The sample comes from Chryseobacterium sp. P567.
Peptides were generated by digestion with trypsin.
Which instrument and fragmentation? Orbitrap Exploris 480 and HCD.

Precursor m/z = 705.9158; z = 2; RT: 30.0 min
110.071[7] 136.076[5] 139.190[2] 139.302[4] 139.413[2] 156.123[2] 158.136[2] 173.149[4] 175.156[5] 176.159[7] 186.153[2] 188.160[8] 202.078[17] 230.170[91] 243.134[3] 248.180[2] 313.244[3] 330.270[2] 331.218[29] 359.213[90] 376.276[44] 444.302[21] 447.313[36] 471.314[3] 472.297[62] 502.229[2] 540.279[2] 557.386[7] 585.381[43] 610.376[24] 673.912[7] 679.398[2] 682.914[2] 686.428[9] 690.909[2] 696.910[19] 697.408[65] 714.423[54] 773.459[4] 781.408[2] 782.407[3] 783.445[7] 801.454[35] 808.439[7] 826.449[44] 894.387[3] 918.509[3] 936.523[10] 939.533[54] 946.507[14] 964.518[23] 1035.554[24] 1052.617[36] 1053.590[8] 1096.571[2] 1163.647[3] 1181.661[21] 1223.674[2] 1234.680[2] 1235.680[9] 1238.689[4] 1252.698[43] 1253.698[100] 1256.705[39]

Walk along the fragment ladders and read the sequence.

Since the precursor at m/z 705.9158 has charge 2+, its neutral mass is 1409.817 Da.

y ladder from the C-terminus, baseline water + proton = 19.018:
y1 376.276: +357.258 = K(+229.16)
y2 447.313: +71.037 = A
y3 610.376: +163.063 = Y
y4 697.408: +87.032 = S
y5 826.449: +129.041 = E
y6 939.533: +113.084 = L/I
y7 1052.617: +113.084 = L/I
From the last y ion to the intact peptide (MH+): 358.21 = E with the terminal +229.16

Series: b; read from: N-terminus; start: a proton (1.007):
b1 359.213: +358.206 = E with the terminal +229.16
b2 472.297: +113.084 = L/I
b3 585.381: +113.084 = L/I
b4 714.423: +129.042 = E
b5 801.454: +87.031 = S
b6 964.518: +163.064 = Y
b7 1035.554: +71.036 = A
From the final b ion to the whole peptide (MH+ minus water): 357.26 = K(+229.16)

Assigned peptide (tmt)-EILESYAK(tmt), theoretical mass 1409.817 Da. The steps do not tell L from I, so the letters chosen there are not shown by the ladders.

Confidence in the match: secure
Peaks accounted for: imm. Y 136.076, cleaved tag 230.170, internal LE 243.134, a1 331.218, b1 359.213, y1 376.276, a2 444.302, y2 447.313, b2 472.297, a3 557.386, b3 585.381, y3 610.376, y4-H2O 679.398, a4 686.428, parent-H2O^2 696.910, y4 697.408, b4 714.423, a5 773.459, b5-H2O 783.445, b5 801.454, y5-H2O 808.439, y5 826.449, a6 936.523, y6 939.533, b6-H2O 946.507, b6 964.518, b7 1035.554, y7 1052.617